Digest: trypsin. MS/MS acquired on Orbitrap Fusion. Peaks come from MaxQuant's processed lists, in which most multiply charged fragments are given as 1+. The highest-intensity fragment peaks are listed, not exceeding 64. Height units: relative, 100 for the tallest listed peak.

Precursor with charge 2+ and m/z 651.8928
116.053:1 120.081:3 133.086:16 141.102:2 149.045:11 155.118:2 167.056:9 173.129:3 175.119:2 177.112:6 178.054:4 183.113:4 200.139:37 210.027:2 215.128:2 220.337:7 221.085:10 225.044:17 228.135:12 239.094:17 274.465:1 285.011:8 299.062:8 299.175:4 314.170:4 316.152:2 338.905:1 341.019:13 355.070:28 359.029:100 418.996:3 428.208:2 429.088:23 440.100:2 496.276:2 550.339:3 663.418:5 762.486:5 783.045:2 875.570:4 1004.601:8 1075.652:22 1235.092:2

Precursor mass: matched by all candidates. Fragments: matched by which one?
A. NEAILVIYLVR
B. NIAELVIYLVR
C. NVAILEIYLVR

B; NIAELVIYLVR.

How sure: very high
Peak labels:
y1: 175.119
a2: 200.139
b2: 228.135
b3: 299.175
internal IAE: 314.170
b4: 428.208
y4: 550.339
y5: 663.418
y6: 762.486
y7: 875.570
y8: 1004.601
y9: 1075.652